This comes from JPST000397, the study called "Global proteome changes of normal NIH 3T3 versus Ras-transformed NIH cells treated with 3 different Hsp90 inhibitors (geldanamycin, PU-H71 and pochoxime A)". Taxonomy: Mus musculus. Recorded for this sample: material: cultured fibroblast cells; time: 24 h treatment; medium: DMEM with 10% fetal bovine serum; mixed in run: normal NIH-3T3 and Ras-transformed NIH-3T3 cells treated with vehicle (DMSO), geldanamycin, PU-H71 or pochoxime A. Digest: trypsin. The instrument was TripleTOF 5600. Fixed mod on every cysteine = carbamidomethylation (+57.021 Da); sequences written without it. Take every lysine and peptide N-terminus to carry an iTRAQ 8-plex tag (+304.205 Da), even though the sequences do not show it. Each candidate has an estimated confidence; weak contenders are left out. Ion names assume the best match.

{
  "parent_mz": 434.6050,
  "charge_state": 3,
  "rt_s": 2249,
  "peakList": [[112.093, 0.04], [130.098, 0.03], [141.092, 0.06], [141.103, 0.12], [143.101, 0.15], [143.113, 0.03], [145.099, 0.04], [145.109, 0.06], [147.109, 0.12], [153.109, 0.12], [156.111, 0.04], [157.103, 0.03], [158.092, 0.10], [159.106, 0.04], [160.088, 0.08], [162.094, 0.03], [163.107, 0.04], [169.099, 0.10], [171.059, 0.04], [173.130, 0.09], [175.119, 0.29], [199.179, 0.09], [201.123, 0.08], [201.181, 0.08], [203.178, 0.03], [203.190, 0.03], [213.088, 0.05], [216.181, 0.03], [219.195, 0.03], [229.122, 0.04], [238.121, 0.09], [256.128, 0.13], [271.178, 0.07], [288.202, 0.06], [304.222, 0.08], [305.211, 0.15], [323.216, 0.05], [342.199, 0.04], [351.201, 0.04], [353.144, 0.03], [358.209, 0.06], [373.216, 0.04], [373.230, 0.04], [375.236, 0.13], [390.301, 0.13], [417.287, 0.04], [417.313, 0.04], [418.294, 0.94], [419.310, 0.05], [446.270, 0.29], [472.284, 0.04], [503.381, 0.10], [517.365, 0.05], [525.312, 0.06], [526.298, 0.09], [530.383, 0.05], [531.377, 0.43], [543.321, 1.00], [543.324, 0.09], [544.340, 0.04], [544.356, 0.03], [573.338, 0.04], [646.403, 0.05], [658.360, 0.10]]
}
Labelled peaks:
- 175.119: y1
- 288.202: y2
- 375.236: y3
- 446.270: y4
- 543.324: y5
- 658.360: y6
- 418.294: b1
- 531.377: b2
- 158.092: y1-NH3
- 271.178: y2-NH3
- 358.209: y3-NH3
- 525.312: y5-H2O
- 526.298: y5-NH3
- 390.301: a1
- 503.381: a2
- 173.130: int(SL-CO)
- 201.123: int(SL)
- 213.088: int(DP)
- 256.128: int(PAS)
- 342.199: int(LID)
- 305.211: whole tag
Peptide: LLIDPASLR
Confidence: 99%
PTMs: only the fixed ones; Formula: C52[13C]7H104N15[15N]O16; Error: -6.9 ppm; Intensity explained: 51%; Cleavages seen: 8 of 8; Precursor neutral mass: 1300.793 Da; Order not fixed by the main ion series: none